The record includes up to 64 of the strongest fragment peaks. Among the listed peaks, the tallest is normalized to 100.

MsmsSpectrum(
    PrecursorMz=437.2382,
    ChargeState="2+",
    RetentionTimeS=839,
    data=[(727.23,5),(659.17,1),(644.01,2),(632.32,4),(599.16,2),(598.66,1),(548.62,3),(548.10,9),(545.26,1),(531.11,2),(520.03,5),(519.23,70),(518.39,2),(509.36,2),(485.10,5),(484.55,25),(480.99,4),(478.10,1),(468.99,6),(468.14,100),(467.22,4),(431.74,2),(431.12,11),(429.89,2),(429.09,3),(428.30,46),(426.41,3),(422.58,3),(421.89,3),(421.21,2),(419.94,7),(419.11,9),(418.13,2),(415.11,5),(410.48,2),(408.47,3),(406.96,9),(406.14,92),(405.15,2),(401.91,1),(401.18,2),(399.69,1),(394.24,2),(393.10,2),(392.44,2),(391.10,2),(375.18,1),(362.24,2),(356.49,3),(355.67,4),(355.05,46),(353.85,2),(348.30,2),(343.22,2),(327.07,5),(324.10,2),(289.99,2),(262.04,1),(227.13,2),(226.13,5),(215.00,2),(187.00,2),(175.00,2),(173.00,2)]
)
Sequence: QIIEQDK 0.60; something unlisted 0.40
Precursor neutral mass: 872.462 Da
Annotated peaks:
mz,ion
355.05,b3
428.30,p-H2O++
467.22,b4-NH3
484.55,b4
519.23,y4
520.03,y4 isotope
632.32,y5

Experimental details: Species of origin: Homo sapiens. The proteins were cleaved with trypsin. The instrument used was LTQ Orbitrap Velos. Expect fragment mass errors of up to 0.5 m/z.